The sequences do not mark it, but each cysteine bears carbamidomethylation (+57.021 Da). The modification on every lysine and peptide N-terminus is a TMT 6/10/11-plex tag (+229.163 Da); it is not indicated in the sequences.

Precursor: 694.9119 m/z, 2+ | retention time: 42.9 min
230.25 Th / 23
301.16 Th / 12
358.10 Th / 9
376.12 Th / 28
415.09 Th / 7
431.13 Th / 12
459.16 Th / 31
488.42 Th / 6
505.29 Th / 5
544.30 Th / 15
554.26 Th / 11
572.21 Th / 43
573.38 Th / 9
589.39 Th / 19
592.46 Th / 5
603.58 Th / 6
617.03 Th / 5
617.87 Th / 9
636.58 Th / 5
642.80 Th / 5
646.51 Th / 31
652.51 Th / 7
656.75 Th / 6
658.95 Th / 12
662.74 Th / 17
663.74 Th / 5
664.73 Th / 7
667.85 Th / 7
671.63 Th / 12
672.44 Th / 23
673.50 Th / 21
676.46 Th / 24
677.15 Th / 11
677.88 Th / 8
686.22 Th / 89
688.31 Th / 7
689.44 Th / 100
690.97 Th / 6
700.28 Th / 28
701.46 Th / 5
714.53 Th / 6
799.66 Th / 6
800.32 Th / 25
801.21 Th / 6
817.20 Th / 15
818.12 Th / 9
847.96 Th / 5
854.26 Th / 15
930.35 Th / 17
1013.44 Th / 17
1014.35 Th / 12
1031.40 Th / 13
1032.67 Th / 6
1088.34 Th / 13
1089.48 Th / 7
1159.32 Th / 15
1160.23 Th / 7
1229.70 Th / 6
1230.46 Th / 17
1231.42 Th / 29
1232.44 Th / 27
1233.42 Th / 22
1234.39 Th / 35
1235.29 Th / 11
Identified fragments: 376.12 y1 +K; 505.29 y2 +E; 689.44 y4 +PS; 817.20 y5 +Q; 930.35 y6 +L; 1031.40 y7 +T; 1088.34 y8 +G; 301.16 b1 +A; 358.10 b2 +G; 459.16 b3 +T; 572.21 b4 +L; 700.28 b5 +Q; 1013.44 b8 +PSE; 800.32 y5-NH3; 554.26 b4-H2O; 431.13 a3; 573.38 b4 M+1; 701.46 b5 M+1; 801.21 y5-NH3 M+1; 818.12 y5 M+1; 1014.35 b8 M+1; 1089.48 y8 M+1
Proposed peptide: AGTLQPSEK - 99%
Mods: only the fixed ones
Elemental formula: C55[13C]8H107N13[15N]2O19
Intensity explained: 41%
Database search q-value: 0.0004
Protein: Cyclin-dependent kinase-like 5 (Cdkl5, Q3UTQ8)
Species: Mus musculus
Residues the ladder does not order: P6-S7

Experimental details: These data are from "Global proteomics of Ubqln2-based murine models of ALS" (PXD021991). Organisms in this study: Homo sapiens and Mus musculus. Sample details: material: hippocampus; tmt channels: Ubqln2 knockout and wild type littermates mixed; method: TMT10-plex SPS-MS3, Orbitrap Fusion; fraction: 5. The proteins underwent trypsin digestion. Fragmentation method: CID. MS2 resolution: low (0.5 m/z tolerance).